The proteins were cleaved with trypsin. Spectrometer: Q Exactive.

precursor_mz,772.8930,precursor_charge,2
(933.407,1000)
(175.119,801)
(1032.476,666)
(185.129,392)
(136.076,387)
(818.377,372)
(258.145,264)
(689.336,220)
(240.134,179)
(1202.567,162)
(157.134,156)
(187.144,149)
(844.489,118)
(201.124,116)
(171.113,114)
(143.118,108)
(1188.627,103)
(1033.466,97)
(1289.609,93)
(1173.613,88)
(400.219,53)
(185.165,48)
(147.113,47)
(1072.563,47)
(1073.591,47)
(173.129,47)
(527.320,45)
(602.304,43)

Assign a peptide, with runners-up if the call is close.
  IAASGLVDESPGSWR - 0.99

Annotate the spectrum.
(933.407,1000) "y8"
(175.119,801) "y1"
(1032.476,666) "y9"
(185.129,392) "b2"
(136.076,387) "n/a"
(818.377,372) "y7"
(258.145,264) "internal SGL"
(689.336,220) "y6"
(240.134,179) "internal SGL-H2O"
(1202.567,162) "y11"
(157.134,156) "a2"
(187.144,149) "n/a"
(844.489,118) "n/a"
(201.124,116) "n/a"
(171.113,114) "internal GL"
(143.118,108) "internal GL-CO"
(1188.627,103) "n/a"
(1033.466,97) "n/a"
(1289.609,93) "y12"
(1173.613,88) "n/a"
(400.219,53) "b5"
(185.165,48) "n/a"
(147.113,47) "n/a"
(1072.563,47) "n/a"
(1073.591,47) "n/a"
(173.129,47) "n/a"
(527.320,45) "n/a"
(602.304,43) "y5"

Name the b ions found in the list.
b2 and b5.

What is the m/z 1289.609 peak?
The ion y12 gives the peak at m/z 1289.609; it corresponds to the last 12 residues (SGLVDESPGSWR), charge 1+.

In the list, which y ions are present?
y1, y5, y6, y7, y8, y9, y11 and y12.

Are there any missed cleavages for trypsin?
Count: 0.